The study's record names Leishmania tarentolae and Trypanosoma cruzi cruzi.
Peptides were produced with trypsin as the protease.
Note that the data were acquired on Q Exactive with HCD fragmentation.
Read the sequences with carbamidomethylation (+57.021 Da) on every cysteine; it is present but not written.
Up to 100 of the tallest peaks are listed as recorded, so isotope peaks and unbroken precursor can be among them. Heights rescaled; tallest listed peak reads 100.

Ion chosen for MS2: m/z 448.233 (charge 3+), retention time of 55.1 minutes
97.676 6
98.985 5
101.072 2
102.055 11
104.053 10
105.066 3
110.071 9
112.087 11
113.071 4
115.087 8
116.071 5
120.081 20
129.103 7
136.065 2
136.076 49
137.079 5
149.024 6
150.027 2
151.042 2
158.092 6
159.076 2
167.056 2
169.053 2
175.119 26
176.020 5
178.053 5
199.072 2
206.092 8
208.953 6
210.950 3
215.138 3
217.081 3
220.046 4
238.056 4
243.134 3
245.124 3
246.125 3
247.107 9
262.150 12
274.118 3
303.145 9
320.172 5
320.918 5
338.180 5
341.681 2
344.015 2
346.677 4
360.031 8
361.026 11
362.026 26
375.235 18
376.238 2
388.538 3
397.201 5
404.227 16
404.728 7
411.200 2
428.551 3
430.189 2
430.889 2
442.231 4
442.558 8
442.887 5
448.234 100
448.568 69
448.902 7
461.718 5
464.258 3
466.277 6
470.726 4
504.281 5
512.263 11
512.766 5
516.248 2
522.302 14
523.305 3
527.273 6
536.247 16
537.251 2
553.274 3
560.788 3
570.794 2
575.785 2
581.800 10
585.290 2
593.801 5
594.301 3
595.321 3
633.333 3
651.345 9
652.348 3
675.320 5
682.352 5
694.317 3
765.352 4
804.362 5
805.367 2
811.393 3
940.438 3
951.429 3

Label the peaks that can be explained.
y1 175.119
y2 262.150
y3 375.235
y4 522.302
y5 651.345
y6^2 404.227
y8^2 512.263
b2 320.172
b4 536.247
b5^2 346.677
b6^2 411.200
y1-NH3 158.092
y2-NH3 245.124
y5-H2O 633.333
y9-NH3^2 581.800
b2-NH3 303.145
b5-NH3 675.320
b6-NH3 804.362
b7-NH3 951.429
b9-H2O^2 575.785
parent-H2O^3 442.231
parent-NH3^3 442.558
parent^3 448.234
int(TD-H2O) 199.072
int(TD) 217.081
Imm-E 102.055
Imm-R-NH3 112.087
Imm-F 120.081
Imm-Y 136.076
Imm-Y iso1 137.079
y3 iso1 376.238
y6^2 iso1 404.728
parent^3 iso1 448.568
parent^3 iso2 448.902
y8^2 iso1 512.766
y4 iso1 523.305
b4 iso1 537.251
y5 iso1 652.348
b6-NH3 iso1 805.367

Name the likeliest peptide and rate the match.
YRTDREFLSR
How sure: almost certain
Probable second peptide in the scan: QYLEESEKYR, 3+, precursor 448.89. Ions: y2 338.180, y3 466.277, y4 595.321, y5 682.352, y6 811.393, y7 940.438